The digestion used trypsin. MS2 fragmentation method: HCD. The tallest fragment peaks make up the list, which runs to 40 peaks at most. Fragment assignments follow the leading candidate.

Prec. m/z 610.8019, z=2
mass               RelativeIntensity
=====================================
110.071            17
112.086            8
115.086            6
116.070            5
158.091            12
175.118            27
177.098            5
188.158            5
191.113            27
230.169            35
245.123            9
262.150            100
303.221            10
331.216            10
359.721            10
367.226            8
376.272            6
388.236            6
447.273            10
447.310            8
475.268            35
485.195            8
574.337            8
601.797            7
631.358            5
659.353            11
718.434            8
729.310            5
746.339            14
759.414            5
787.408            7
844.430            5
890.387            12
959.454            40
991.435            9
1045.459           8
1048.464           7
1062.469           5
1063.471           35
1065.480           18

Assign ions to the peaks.
y_1 (175.12), y_2 (262.15), y_7 (746.34), y_9 (890.39), b_1 (331.22), b_2 (388.24), b_3 (475.27), b_5 (659.35), b_6 (787.41), b_7 (844.43), b_8 (959.45), y_1-NH3 (158.09), y_2-NH3 (245.12), y_7-NH3 (729.31), a_1 (303.22), a_3 (447.27), a_5 (631.36), a_6 (759.41), p-H2O^2 (601.80), int PSQGD (485.20), immonium R-NH3 (112.09), whole tag (230.17)

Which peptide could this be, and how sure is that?
  (tmt)-TGSPSQGDSR (confident)

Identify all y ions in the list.
y1, y2, y7 and y9.

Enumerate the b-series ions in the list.
b1, b2, b3, b5, b6, b7 and b8.

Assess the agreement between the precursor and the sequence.
m/z calculated: 610.8071. Resulting error: -8.5 ppm.